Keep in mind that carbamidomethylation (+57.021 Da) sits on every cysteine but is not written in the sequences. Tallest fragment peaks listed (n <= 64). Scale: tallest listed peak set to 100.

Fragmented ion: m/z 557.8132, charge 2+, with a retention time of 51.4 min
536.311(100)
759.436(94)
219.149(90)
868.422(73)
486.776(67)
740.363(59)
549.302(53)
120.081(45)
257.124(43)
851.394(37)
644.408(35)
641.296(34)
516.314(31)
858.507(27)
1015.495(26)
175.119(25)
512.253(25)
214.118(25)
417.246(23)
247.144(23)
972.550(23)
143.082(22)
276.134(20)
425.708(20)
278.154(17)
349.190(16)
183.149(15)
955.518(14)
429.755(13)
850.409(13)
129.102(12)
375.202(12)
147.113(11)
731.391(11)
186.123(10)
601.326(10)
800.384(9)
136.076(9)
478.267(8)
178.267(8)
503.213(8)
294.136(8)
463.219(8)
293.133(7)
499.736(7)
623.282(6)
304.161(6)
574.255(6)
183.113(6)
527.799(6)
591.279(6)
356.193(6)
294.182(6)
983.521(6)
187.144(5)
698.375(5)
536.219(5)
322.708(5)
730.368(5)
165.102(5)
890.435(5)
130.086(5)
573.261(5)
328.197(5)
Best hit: (carb)-VNVDKVLER (prob. 85%) or other (prob. 15%)
Precursor error: -2.1 ppm | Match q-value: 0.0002 | Residues the ladder does not order: none
Marked peaks:
| m/z | ion |
|---|---|
| 175.12 | y1+ |
| 304.16 | y2+ |
| 417.25 | y3+ |
| 516.31 | y4+ |
| 644.41 | y5+ |
| 322.71 | y5++ |
| 759.44 | y6+ |
| 858.51 | y7+ |
| 429.76 | y7++ |
| 972.55 | y8+ |
| 486.78 | y8++ |
| 143.08 | b1+ |
| 257.12 | b2+ |
| 356.19 | b3+ |
| 955.52 | y8-NH3+ |
| 478.27 | y8-NH3++ |
| 328.20 | a3+ |
| 549.30 | parent-NH3++ |

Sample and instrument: Species: Mus musculus. The sample: material: brain; time: adult; extract: 80S ribosome (monosome) proteins. For digestion, trypsin was used. Fragmentation was carried out by HCD, with Orbitrap Fusion Lumos as the instrument.